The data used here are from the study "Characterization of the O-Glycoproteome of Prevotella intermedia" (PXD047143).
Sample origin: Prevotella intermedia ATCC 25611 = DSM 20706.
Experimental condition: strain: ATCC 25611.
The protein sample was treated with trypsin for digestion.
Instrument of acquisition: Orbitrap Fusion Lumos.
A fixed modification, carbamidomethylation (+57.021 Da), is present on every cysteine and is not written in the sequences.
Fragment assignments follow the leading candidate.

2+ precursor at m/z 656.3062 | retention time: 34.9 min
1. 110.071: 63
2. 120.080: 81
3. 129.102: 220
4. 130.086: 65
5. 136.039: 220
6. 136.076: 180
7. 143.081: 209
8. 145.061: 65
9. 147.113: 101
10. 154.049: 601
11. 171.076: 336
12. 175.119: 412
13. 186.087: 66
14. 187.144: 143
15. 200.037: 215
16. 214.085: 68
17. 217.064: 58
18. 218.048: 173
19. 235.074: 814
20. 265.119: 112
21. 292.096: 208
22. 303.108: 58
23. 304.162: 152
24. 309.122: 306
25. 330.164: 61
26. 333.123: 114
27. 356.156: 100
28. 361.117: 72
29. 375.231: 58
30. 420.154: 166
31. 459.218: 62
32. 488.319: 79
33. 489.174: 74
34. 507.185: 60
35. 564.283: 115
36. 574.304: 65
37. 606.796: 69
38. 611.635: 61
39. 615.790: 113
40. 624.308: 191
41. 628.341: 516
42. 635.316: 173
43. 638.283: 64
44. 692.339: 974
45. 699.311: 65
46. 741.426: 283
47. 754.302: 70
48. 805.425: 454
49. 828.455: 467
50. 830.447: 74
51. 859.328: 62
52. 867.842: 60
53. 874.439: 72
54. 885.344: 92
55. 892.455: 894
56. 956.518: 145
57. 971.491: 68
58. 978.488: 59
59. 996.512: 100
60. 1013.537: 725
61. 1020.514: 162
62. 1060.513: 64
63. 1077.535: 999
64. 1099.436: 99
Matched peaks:
- y1 +R, 175.119
- y2 +E, 304.162
- y4 +M[Oxidation]L, 564.283
- y5 +A, 635.316
- y6 +G, 692.339
- y7 +L, 805.425
- y8 +S, 892.455
- y9 +Q, 1020.514
- y10 +G, 1077.535
- b2 +SM[Oxidation], 235.074
- b3 +G, 292.096
- b4 +Q, 420.154
- b5 +S, 507.185
- y6-CH4SO, 628.341
- y7-CH4SO, 741.426
- y8-CH4SO, 828.455
- y8-H2O, 874.439
- y9-CH4SO, 956.518
- y10-CH4SO, 1013.537
- y10-NH3, 1060.513
- b2-CH4SO, 171.076
- b2-H2O, 217.064
- b4-CH4SO, 356.156
- b5-H2O, 489.174
- parent-CH4SO²⁺, 624.308
- internal-GQ, 186.087
- internal-M[Oxidation]GQ, 333.123
Suggested sequence: SM[Oxidation]GQSLGAM[Oxidation]LER - 0.99
Mass error: +1.5 ppm
Explained intensity: 67%
Backbone bonds with an ion: 9 of 11
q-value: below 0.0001
Neutral mass: 1310.598 Da
Residues the ladder does not order: S1-M2, M9-L10